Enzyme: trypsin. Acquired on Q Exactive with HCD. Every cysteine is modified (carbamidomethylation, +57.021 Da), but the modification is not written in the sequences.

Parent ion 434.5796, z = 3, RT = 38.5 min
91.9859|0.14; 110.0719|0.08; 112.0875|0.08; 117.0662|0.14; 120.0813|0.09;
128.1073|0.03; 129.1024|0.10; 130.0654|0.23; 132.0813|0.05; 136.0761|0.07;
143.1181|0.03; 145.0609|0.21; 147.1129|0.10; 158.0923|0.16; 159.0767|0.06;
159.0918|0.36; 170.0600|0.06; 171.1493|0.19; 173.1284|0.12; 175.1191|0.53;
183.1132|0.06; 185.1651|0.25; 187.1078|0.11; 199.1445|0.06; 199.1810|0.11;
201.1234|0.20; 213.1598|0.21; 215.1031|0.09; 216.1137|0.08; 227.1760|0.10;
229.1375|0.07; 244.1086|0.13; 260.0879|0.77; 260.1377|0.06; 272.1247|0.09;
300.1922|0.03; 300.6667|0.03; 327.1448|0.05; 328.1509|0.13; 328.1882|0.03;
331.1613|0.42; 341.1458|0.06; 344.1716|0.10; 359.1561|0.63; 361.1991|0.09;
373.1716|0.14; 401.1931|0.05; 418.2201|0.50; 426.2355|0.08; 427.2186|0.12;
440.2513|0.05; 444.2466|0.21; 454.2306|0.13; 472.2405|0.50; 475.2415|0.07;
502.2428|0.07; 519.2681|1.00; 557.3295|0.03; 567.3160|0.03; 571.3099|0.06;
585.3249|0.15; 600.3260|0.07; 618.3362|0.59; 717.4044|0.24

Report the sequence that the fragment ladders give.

Charge 3+ and m/z 434.5796 put the neutral mass of the precursor at 1300.717 Da.

y ions, from the C-terminus, starting at water plus a proton (19.018):
y1 175.1191: +156.1013 = R
y2 361.1991: +186.0800 = W
y3 418.2201: +57.0210 = G
y4 519.2681: +101.0480 = T
y5 618.3362: +99.0681 = V
y6 717.4044: +99.0682 = V
From the last y ion to the whole peptide (MH+): 584.32 = an unread stretch

The b ladder begins at 1.007 (a proton) and is read from the N-terminus:
b2 145.0609: +144.0536 = maybe G + S; order not shown
b3 260.0879: +115.0270 = D
b4 359.1561: +99.0682 = V
b5 472.2405: +113.0844 = L/I
b6 585.3249: +113.0844 = L/I

That gives <144.0536>DVLLVVTGWR; these steps do not settle the rest. Each L may be isoleucine.

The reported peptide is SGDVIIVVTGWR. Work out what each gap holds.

144.0536 = SG (calculated 144.053)
Whole peptide: calculated 1300.714 Da, measured 1300.717.

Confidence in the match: 99%
Fragment assignments:
y1: 175.1191
y2: 361.1991
y3: 418.2201
y4: 519.2681
y4++: 260.1377
y5: 618.3362
y6: 717.4044
b2: 145.0609
b3: 260.0879
b4: 359.1561
b5: 472.2405
b6: 585.3249
y1-NH3: 158.0923
y2-NH3: 344.1716
y3-NH3: 401.1931
y4-NH3: 502.2428
y5-H2O: 600.3260
y5-H2O++: 300.6667
b4-H2O: 341.1458
b5-H2O: 454.2306
b6-H2O: 567.3160
a2: 117.0662
a4: 331.1613
a5: 444.2466
a6: 557.3295
int(TG): 159.0767
int(VV-CO): 171.1493
int(VT-CO): 173.1284
int(VT-H2O): 183.1132
int(VI-CO): 185.1651
int(DV-CO): 187.1078
int(VV): 199.1445
int(II-CO): 199.1810
int(VT): 201.1234
int(VI): 213.1598
int(DV): 215.1031
int(GW-CO): 216.1137
int(II): 227.1760
int(GW): 244.1086
int(GDV): 272.1247
int(VVT): 300.1922
int(DVI): 328.1882
imm(R-NH3): 112.0875
imm(W): 159.0918